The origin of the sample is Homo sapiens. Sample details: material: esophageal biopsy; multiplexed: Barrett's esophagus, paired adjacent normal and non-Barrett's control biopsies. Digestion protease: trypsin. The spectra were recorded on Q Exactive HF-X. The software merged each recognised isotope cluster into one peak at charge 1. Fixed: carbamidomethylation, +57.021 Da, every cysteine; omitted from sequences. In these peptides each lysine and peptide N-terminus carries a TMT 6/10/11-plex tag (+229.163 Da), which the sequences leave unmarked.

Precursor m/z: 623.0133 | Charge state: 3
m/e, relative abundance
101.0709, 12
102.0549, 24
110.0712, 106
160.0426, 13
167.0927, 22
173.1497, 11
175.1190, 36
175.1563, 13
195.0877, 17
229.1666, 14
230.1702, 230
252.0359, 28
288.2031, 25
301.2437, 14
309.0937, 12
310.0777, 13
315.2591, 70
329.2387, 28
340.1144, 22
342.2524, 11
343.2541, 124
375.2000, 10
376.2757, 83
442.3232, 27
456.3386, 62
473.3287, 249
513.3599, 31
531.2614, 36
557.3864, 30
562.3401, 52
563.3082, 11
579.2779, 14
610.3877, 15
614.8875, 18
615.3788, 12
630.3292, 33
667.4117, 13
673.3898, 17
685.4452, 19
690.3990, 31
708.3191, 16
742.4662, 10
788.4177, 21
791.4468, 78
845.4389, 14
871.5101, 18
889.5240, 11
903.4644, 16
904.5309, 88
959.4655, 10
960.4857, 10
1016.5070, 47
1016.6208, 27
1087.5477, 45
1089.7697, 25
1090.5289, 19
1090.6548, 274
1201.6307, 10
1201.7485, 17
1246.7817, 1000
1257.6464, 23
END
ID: VIACDGGGGALGHPK
Chance of being right: 99%
Alternatives: none in contention
Formula: C75[13C]8H137N21[15N]2O23S
Theoretical neutral mass: 1866.0187 Da
Error: -0.4 ppm
Matched intensity: 28%
Bond coverage: 12 of 14
Taxon: Homo sapiens
Stretches of unproven order: none
Peak assignments: y1 = 376.28; y2 = 473.33; y3 = 610.39; y4 = 667.41; b1 = 329.24; b2 = 442.32; b3 = 513.36; b4 = 673.39; b5 = 788.42; b6 = 845.44; b9 = 1016.51; b10 = 1087.55; b12 = 1257.65; a1 = 301.24; Imm-H = 110.07; cleaved tag = 230.17